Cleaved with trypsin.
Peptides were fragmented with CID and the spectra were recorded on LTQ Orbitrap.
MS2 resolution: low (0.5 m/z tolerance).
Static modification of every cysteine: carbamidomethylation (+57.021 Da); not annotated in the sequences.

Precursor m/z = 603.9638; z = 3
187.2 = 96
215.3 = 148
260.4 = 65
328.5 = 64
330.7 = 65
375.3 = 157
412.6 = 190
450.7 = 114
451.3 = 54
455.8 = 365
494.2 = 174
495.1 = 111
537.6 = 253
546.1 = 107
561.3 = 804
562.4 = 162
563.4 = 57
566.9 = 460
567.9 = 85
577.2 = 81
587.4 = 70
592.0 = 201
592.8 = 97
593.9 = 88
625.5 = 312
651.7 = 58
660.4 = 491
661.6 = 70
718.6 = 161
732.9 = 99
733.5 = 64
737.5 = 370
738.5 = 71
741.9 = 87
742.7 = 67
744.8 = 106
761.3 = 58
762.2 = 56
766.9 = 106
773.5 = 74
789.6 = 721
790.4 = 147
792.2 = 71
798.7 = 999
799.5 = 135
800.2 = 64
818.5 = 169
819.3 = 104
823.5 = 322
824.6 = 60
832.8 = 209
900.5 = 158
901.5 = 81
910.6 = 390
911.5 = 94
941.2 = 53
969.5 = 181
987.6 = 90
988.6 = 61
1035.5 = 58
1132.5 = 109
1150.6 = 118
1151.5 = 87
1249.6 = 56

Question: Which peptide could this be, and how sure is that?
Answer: {"TILYDMYSYVWDIK": "near certain, 99%"}

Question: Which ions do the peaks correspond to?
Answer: 187.2 [a2], 215.3 [b2], 260.4 [y2], 328.5 [b3], 330.7 [y5++], 375.3 [y3], 412.6 [y6++], 450.7 [b7++], 455.8 [y7++], 494.2 [b8++], 537.6 [y8++], 561.3 [y4], 562.4 [y4 iso1], 566.9 [b9-H2O++], 625.5 [b10++], 660.4 [y5], 661.6 [y5 iso1], 718.6 [b11++], 732.9 [y11-H2O++], 737.5 [b6], 738.5 [b6 iso1], 741.9 [y11++], 766.9 [b12-H2O++], 789.6 [y12-H2O++], 798.7 [y12++], 823.5 [y6], 824.6 [y6 iso1], 832.8 [b13++], 900.5 [b7], 901.5 [b7 iso1], 910.6 [y7], 911.5 [y7 iso1], 969.5 [b8-H2O], 987.6 [b8], 988.6 [b8 iso1], 1150.6 [b9], 1151.5 [b9 iso1], 1249.6 [b10]

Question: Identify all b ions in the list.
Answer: b2, b3, b6, b7, b8, b9, b10, b11 and b13.

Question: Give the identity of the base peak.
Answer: m/z 798.7 is y12++: the last 12 residues (LYDMYSYVWDIK), charge 2+.